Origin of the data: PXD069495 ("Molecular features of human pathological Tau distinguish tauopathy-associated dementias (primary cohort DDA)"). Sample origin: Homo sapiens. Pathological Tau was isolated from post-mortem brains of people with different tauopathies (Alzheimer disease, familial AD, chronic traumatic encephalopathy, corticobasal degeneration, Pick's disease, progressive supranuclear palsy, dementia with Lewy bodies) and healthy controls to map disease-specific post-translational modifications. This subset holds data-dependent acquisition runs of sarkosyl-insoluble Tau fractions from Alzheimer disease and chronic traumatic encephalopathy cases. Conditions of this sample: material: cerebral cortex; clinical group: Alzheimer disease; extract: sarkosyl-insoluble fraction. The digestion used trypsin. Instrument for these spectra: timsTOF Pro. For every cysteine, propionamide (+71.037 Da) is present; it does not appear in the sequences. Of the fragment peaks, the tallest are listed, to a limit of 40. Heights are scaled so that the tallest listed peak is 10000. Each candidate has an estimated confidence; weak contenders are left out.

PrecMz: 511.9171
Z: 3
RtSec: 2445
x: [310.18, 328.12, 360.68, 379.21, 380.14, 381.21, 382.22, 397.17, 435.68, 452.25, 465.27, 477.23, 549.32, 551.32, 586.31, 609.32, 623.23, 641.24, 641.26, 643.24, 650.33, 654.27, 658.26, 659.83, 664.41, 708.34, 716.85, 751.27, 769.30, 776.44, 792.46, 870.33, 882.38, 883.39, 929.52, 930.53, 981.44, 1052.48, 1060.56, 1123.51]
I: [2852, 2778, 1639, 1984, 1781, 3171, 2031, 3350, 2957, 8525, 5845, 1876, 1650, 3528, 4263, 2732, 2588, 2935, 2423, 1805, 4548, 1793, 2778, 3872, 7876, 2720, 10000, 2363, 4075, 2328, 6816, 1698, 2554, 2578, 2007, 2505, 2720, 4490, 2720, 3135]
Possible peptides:
1) TN[+0.9840]EQMHQLVAAYK: 65%
2) TNEQ[+0.9840]MHQLVAAYK: 30%
Localization is not certain.
Protein match: Annexin A6 (ANXA6, P08133)
Location: 123-135
Taxon: Homo sapiens
Peak annotations, assuming the first:
y12++	716.85
y4	452.25
y6	664.41
y7	792.46
y8++	465.27
y11-H2O++	650.33
y10-NH3++	586.31
y5	551.32
internal QMH	397.17
y3	381.21
b7++	435.68
y2	310.18
b3-H2O	328.12
y12-NH3++	708.34
y9	1060.56
y8	929.52
internal HQL	379.21
b7	870.33